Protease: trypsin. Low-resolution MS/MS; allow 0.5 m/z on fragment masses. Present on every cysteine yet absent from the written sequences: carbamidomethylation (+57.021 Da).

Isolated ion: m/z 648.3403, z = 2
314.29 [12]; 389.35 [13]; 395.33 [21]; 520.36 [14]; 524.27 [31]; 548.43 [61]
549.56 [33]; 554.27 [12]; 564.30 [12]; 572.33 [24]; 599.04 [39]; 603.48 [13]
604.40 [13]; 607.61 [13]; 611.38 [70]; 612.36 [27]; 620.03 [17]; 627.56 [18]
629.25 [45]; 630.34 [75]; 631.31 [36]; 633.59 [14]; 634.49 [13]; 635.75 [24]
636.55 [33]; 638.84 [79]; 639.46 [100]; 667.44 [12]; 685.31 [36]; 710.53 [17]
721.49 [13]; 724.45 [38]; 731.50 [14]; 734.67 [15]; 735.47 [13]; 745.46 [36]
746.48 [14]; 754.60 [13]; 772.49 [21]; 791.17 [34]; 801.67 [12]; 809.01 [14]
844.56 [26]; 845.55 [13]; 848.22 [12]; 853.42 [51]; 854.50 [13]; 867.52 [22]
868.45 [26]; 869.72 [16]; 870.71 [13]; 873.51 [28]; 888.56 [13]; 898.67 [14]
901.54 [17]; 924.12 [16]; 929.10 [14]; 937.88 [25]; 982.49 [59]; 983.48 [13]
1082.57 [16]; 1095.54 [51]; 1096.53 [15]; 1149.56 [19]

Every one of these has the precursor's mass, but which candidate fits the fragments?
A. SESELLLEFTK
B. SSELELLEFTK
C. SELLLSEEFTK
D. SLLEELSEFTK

Select D (SLLEELSEFTK). Matched b and y ion counts: 6 for A, 6 for B, 7 for C and 15 for D.

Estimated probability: 99%
Peaks accounted for: y3 (395.33) | y4 (524.27) | y5 (611.38) | y6 (724.45) | y7 (853.42) | y8 (982.49) | y9 (1095.54) | y9^2 (548.43) | b3 (314.29) | b5 (572.33) | b6 (685.31) | b7 (772.49) | b8 (901.54) | b10 (1149.56) | b5-18 (554.27) | b6-18 (667.44) | precursor-18^2 (639.46) | y5+i (612.36) | y7+i (854.50) | y8+i (983.48) | y9+i (1096.53)